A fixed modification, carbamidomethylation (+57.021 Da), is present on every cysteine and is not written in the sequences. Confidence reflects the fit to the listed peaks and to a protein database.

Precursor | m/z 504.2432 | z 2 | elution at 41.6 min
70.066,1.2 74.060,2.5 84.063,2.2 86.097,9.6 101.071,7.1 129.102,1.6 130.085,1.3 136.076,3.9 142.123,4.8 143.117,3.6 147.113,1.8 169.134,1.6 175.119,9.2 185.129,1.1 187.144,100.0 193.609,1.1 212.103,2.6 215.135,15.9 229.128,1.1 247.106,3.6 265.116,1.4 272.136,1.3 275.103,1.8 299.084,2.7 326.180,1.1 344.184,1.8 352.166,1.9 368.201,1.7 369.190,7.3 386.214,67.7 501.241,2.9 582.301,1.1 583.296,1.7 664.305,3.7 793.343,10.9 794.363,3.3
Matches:
- TIEYDPNR, probability 99%
Elemental formula: C43H66N12O16
Calculated mass: 1006.4720 Da
Precursor error: -0.1 ppm
Assignments: 70.066 [immonium P]; 74.060 [a1]; 86.097 [immonium L/I]; 136.076 [immonium Y]; 175.119 [y1]; 187.144 [a2]; 212.103 [internal PN]; 215.135 [b2]; 272.136 [y2-NH3]; 344.184 [b3]; 368.201 [y3-H2O]; 369.190 [y3-NH3]; 386.214 [y3]; 501.241 [y4]; 664.305 [y5]; 793.343 [y6]

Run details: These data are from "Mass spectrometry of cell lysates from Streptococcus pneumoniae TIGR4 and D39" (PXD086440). The study covers Streptococcus pneumoniae TIGR4 and Streptococcus pneumoniae D39. The protease here was trypsin. Instrument for these spectra: Q Exactive HF.